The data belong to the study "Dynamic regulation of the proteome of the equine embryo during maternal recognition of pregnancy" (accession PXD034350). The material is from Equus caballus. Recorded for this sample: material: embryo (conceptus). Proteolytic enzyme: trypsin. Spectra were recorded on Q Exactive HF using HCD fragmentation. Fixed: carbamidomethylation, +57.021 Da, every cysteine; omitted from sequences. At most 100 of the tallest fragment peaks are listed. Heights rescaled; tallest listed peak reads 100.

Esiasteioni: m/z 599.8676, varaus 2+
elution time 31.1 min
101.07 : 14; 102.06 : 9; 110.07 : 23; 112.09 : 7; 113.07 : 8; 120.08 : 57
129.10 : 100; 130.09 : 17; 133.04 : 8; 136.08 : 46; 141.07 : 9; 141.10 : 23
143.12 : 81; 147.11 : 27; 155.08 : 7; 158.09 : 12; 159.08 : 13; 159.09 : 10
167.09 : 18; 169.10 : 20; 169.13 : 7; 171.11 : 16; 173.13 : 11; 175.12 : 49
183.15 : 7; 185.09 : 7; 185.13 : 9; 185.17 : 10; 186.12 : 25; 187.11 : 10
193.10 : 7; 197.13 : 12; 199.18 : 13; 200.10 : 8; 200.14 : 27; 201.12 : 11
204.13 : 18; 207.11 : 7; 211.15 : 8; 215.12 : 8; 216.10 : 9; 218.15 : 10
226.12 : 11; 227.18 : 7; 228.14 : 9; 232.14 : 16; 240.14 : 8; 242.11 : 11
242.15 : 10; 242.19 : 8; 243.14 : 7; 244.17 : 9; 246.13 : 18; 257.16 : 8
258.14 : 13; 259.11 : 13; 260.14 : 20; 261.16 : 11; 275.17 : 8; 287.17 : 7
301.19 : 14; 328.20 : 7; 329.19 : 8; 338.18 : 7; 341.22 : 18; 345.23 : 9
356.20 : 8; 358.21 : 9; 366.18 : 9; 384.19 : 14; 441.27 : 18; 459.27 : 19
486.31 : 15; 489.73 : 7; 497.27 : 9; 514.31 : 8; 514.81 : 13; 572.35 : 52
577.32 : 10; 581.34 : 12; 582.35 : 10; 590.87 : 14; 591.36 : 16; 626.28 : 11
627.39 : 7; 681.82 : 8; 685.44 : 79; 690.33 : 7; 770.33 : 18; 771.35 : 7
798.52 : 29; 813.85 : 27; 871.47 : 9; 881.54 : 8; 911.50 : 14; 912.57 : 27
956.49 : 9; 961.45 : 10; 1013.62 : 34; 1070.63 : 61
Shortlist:
1. KGTNIILNIGR: 0.99
Elemental formula: C52H95N17O15; Calculated monoisotopic mass: 1197.7194 Da; Matched intensity: 34%; Bonds covered: 10 of 10; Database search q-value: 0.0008; Species: Equus caballus; Precursor neutral mass: 1197.721 Da; Order not fixed by the main ion series: none
Peaks accounted for:
112.09 imm(R-NH3)
158.09 y1-NH3
169.10 b2-NH3
175.12 y1
186.12 b2
215.12 y2-NH3
232.14 y2
287.17 b3
328.20 y3-NH3
341.22 internal-NII
345.23 y3
384.19 b4-NH3
459.27 y4
486.31 a5
497.27 b5-NH3
514.31 b5
572.35 y5
590.87 p-H2O^2
591.36 p-NH3^2
627.39 b6
685.44 y6
798.52 y7
912.57 y8
1013.62 y9
1070.63 y10